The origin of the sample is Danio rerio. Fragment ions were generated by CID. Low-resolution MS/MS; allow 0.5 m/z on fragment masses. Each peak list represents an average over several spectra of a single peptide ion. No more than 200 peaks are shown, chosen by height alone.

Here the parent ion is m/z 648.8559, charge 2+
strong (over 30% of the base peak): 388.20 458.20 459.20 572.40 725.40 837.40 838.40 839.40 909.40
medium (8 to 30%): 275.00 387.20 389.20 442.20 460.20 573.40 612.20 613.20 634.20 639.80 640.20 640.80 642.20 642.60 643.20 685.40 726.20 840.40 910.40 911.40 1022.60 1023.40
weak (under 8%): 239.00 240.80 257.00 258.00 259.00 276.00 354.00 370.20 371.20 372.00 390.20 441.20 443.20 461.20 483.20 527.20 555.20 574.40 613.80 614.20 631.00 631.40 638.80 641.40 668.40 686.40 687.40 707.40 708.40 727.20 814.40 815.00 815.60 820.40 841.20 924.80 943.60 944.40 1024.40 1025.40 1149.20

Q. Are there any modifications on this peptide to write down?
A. Yes. On the peptide: cyclisation to pyroglutamate on Q1.

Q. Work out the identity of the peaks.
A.
ion	m/z
y2 +QK	275.00
y3 +L	388.20
y4 +A	459.20
y5 +L	572.40
y6 +L	685.40
y7 +E	814.40
y8 +E	943.60
b3 +Q[-17.0265]LE	354.00
b4 +E	483.20
b5 +E	612.20
b6 +L	725.40
b7 +L	838.40
b8 +A	909.40
b9 +L	1022.60
y2-NH3	258.00
y3-H2O	370.20
y4-H2O	441.20
y4-NH3	442.20
y6-NH3	668.40
b6-H2O	707.40
b7-H2O	820.40
precursor-H2O(2+)	639.80
y3 13C	389.20
y4 13C	460.20
y5 13C	573.40
b5 13C	613.20
y6 13C	686.40
b7 13C	839.40
b8 13C	910.40
y8 13C	944.40
b9 13C	1023.40

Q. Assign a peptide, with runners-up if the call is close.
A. {"Q[-17.0265]LEEELLALQK": "99%"}

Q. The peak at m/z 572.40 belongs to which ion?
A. The signal at m/z 572.40 is annotated y5: the last 5 residues (LALQK), charge 1+.

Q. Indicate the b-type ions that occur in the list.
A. b3, b4, b5, b6, b7, b8 and b9.

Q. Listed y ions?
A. y2, y3, y4, y5, y6, y7 and y8.